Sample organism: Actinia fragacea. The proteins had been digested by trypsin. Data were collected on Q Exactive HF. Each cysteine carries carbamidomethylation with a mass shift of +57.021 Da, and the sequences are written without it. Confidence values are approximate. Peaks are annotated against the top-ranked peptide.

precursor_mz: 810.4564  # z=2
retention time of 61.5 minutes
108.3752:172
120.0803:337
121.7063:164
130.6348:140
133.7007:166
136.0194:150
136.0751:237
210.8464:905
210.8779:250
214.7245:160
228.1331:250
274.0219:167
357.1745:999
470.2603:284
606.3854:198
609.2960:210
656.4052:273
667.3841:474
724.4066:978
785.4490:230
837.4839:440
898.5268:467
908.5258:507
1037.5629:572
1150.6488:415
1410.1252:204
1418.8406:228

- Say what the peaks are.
  228.1331 (b2), 357.1745 (b3), 470.2603 (b4), 667.3841 (y6), 724.4066 (y7), 837.4839 (y8), 908.5258 (y9), 1037.5629 (y10), 1150.6488 (y11)

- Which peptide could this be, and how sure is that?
  INEIIEAIGPANPLR (near certain, 99%)

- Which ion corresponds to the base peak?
  Identity of m/z 357.1745: b3 - the first 3 residues (INE), charge 1+.

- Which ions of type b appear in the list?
  b2, b3 and b4.